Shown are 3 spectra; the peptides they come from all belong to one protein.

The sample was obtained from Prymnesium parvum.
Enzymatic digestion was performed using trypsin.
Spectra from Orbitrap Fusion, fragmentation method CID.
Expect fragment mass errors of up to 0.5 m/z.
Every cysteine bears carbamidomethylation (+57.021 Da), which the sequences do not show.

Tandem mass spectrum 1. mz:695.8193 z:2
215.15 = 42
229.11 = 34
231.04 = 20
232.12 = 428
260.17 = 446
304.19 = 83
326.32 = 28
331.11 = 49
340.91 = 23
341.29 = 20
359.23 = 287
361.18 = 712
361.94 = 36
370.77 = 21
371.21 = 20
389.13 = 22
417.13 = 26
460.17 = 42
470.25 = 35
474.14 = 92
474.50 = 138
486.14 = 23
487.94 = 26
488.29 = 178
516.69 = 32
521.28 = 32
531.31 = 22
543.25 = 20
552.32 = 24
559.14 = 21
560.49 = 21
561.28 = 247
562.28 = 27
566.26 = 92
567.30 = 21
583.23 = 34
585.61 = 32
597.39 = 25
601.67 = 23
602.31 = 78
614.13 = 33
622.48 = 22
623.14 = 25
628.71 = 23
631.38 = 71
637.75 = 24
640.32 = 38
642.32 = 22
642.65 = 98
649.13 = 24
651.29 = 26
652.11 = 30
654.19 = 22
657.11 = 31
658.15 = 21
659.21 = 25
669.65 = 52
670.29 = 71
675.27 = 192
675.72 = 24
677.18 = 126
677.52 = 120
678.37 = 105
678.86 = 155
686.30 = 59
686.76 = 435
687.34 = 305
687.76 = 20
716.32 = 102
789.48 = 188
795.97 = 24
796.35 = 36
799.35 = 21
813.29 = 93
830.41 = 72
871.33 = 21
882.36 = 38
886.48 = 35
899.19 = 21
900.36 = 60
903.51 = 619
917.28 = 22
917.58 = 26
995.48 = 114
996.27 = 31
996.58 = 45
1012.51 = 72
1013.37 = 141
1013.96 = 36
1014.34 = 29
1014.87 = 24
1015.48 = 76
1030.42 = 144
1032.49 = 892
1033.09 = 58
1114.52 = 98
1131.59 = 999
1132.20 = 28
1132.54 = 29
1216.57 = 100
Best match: CVVENNNSIGER
Probability correct: 99%
Other contenders: none
Interpreted peaks: 304.19 = y2 +ER; 361.18 = y3 +G; 474.50 = y4 +I; 561.28 = y5 +S; 675.27 = y6 +N; 789.48 = y7 +N; 903.51 = y8 +N; 1032.49 = y9 +E; 1131.59 = y10 +V; 566.26 = y10^2; 260.17 = b2 +CV; 359.23 = b3 +V; 488.29 = b4 +E; 602.31 = b5 +N; 716.32 = b6 +N; 830.41 = b7 +N; 1030.42 = b9 +SI; 1216.57 = b11 +GE; 543.25 = y5-18; 886.48 = y8-17; 1015.48 = y9-17; 1114.52 = y10-17; 341.29 = b3-18; 470.25 = b4-18; 813.29 = b7-17; 900.36 = b8-17; 1012.51 = b9-18; 232.12 = a2; 460.17 = a4; 686.76 = prec-18^2; 562.28 = y5 iso1

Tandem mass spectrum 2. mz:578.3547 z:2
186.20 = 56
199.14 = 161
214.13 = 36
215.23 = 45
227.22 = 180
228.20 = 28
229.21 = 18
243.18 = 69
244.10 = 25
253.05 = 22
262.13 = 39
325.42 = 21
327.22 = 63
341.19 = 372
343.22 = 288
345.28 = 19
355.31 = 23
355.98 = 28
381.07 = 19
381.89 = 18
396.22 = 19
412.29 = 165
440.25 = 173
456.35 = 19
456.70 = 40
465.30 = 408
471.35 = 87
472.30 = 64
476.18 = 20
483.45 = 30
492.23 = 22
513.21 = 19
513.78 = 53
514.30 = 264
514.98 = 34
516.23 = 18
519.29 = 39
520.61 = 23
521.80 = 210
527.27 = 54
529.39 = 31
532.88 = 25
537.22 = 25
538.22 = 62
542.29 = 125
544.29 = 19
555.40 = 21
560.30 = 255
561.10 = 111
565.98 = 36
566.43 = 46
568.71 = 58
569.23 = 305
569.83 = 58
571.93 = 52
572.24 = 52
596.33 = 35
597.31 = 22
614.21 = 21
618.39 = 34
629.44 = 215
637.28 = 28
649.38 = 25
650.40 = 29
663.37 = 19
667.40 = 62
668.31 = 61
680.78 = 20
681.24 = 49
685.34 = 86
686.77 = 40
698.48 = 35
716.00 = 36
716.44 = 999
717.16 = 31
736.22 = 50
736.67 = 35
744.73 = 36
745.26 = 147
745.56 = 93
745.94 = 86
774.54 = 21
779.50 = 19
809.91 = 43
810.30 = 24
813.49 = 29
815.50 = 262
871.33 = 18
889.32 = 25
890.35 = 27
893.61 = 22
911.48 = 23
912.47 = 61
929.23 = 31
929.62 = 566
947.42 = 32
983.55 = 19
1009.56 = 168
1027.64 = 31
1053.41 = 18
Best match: ILNVSSAKPVK
Probability correct: 99%
Other contenders: none
Interpreted peaks: 343.22 = y3 +PVK; 471.35 = y4 +K; 542.29 = y5 +A; 629.44 = y6 +S; 716.44 = y7 +S; 815.50 = y8 +V; 929.62 = y9 +N; 465.30 = y9^2; 521.80 = y10^2 +L; 227.22 = b2 +IL; 341.19 = b3 +N; 440.25 = b4 +V; 527.27 = b5 +S; 685.34 = b7 +SA; 813.49 = b8 +K; 1009.56 = b10 +PV; 698.48 = y7-18; 911.48 = y9-18; 912.47 = y9-17; 596.33 = b6-18; 667.40 = b7-18; 199.14 = a2; 412.29 = a4; 569.23 = prec-18^2

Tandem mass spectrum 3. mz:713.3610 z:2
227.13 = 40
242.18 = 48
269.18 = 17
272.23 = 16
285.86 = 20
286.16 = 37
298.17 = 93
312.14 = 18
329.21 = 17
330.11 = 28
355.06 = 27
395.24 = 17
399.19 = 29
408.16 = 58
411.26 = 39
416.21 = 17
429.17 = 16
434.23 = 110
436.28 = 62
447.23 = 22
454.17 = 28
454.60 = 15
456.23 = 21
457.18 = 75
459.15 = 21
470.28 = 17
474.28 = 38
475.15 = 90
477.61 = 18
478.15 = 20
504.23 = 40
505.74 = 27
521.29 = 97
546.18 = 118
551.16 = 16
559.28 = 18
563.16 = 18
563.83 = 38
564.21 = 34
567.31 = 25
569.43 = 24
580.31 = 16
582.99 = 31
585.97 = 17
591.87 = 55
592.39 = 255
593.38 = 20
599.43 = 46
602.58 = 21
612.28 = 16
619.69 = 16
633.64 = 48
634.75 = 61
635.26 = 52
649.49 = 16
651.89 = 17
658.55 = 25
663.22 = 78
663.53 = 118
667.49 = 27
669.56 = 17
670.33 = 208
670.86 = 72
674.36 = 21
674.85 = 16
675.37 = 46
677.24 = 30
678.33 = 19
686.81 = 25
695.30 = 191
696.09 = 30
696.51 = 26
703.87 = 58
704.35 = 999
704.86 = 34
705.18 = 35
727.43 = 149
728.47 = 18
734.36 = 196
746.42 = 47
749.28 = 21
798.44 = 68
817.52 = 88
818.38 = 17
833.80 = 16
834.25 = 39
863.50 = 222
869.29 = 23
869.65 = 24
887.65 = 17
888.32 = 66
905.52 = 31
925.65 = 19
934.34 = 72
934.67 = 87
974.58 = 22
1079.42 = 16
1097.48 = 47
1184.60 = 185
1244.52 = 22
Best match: QLSYAEAAASSTVK
Probability correct: 99%
Other contenders: none
Interpreted peaks: 434.23 = y4; 521.29 = y5 +S; 592.39 = y6 +A; 663.53 = y7 +A; 734.36 = y8 +A; 863.50 = y9 +E; 934.67 = y10 +A; 1097.48 = y11 +Y; 1184.60 = y12 +S; 242.18 = b2 +QL; 905.52 = b9; 330.11 = y3-17; 504.23 = y5-17; 474.28 = b4-18; 475.15 = b4-17; 546.18 = b5-17; 674.36 = b6-18; 675.37 = b6-17; 746.42 = b7-17; 817.52 = b8-17; 888.32 = b9-17; 974.58 = b10-18; 704.35 = prec-18^2; 593.38 = y6 iso1; 818.38 = b8-17 iso1

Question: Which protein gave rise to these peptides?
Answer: Pyruvate kinase (AB1Y20_000413, A0AB34K904).

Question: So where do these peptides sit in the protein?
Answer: CVVENNNSIGER (178-189), QLSYAEAAASSTVK (397-410), ILNVSSAKPVK (515-525).

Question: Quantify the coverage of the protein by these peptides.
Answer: Covered: 37 of 530 residues = 7%.